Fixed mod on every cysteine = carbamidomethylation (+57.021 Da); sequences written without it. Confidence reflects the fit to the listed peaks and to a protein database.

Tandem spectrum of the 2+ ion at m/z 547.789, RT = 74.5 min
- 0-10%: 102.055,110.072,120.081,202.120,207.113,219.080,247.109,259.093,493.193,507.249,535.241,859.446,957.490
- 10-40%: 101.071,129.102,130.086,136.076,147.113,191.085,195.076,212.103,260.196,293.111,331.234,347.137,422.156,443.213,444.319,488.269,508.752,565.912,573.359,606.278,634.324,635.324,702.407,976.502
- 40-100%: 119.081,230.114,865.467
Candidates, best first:
- TQYEEIALK: firm
Theoretical neutral mass: 1093.5655 Da; Explained intensity: 61%; Backbone bonds with an ion: 7 of 8; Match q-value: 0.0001; Observed mass: 1093.563 Da; Residues whose order the peaks leave open: T1-Q2
Ions assigned: 865.467 y7 | 230.114 b2 | 331.234 y3 | 702.407 y6 | 136.076 immonium Y | 129.102 y1-H2O | 422.156 internal YEE | 147.113 y1 | 101.071 immonium Q | 212.103 b2-H2O | 260.196 y2 | 444.319 y4 | 976.502 y8-NH3 | 573.359 y5 | 293.111 internal YE | 130.086 y1-NH3 | 443.213 internal EEIA | 535.241 internal YEEI | 102.055 immonium E | 259.093 internal EE | 202.120 a2

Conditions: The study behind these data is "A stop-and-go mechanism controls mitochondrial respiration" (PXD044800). In terms of species, the sample is from Saccharomyces cerevisiae. Sample conditions: material: mitochondria. Digestion enzyme: trypsin. Mass spectrometer: Orbitrap Exploris 480.